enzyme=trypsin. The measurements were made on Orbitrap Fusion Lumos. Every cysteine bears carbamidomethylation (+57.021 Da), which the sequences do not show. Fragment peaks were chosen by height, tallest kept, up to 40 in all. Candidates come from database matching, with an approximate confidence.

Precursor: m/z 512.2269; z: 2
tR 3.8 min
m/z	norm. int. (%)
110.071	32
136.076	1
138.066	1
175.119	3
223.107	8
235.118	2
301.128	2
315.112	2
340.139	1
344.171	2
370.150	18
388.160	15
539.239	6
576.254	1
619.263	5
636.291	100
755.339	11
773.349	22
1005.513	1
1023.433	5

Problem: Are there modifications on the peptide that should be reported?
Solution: None.

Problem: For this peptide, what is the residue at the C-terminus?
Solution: R (arginine).

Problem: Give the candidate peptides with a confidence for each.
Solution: SYHPGCFR, 99%

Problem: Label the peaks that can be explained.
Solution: 175.119 -> y(1)+; 539.239 -> y(4)+; 636.291 -> y(5)+; 773.349 -> y(6)+; 388.160 -> b(3)+; 619.263 -> y(5)-NH3+; 370.150 -> b(3)-H2O+; 223.107 -> a(2)+; 235.118 -> int. HP; 301.128 -> int. YH; 315.112 -> int. PGC; 110.071 -> imm. H; 136.076 -> imm. Y

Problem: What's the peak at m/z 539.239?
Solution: Ion y(4)+ is the peak at m/z 539.239: the last 4 residues (GCFR), charge 1+.

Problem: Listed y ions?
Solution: y1, y4, y5 and y6.